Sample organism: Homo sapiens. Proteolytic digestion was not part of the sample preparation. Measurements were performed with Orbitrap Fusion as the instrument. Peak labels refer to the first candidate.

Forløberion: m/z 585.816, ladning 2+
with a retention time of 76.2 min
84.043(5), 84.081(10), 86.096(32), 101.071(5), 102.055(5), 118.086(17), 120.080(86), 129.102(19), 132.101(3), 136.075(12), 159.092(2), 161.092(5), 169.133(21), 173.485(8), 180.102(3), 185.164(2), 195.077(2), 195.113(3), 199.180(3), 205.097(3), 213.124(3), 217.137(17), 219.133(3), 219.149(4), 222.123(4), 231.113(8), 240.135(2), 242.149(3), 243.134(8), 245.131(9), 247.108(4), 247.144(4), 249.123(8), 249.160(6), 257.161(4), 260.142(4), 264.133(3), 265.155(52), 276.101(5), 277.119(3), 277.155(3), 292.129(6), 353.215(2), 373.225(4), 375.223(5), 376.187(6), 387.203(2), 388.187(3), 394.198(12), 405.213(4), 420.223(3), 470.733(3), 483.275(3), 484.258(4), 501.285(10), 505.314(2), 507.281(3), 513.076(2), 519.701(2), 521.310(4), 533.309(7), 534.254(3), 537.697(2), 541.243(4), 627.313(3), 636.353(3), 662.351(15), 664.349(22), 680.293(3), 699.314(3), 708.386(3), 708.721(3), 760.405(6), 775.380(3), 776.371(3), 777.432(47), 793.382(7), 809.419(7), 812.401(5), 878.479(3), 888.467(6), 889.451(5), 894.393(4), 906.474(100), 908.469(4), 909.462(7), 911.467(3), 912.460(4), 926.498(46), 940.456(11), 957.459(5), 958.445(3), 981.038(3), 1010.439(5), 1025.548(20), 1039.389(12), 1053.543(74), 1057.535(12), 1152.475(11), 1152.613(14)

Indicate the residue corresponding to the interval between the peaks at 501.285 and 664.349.
Difference 163.064, in line with tyrosine (Y) (residue mass 163.063).

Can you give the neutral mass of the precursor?
First m/z − 1.00728, then × 2: 1169.617 Da.

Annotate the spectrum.
b7 906.474, F immonium 120.080, b8 1053.543, y2 265.155, b6 777.432, y7 926.498, L/I immonium 86.096, b5 664.349, a8 1025.548, a2 217.137, y1 118.086, y3 394.198, Y immonium 136.075, y8 1057.535, b4 501.285, K-17 immonium 84.081, b2 245.131, internal EF-28 249.123, internal IE 243.134, internal KQYI 533.309, y3-18 376.187, b7-18 888.467, internal YI-28 249.160, internal QY 292.129, b6-17 760.405, b7-17 889.451, Q immonium 101.071, E-18 immonium 84.043, E immonium 102.055, internal KQ 257.161, internal QYI 405.213, b4-17 484.258, b3 373.225, y2-18 247.144, internal MK 260.142, internal KQY 420.223, y4 507.281, a5 636.353, internal QYIE 534.254, internal YI 277.155, internal EF 277.119, a7 878.479, b4-18 483.275, internal QY-28 264.133

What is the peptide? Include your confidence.
LMKQYIEFV
Confidence: 0.99
Could also be: n/a

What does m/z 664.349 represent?
Peak at m/z 664.349, assigned b5: the first 5 residues (LMKQY), charge 1+.

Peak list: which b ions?
b2, b3, b4, b5, b6, b7 and b8.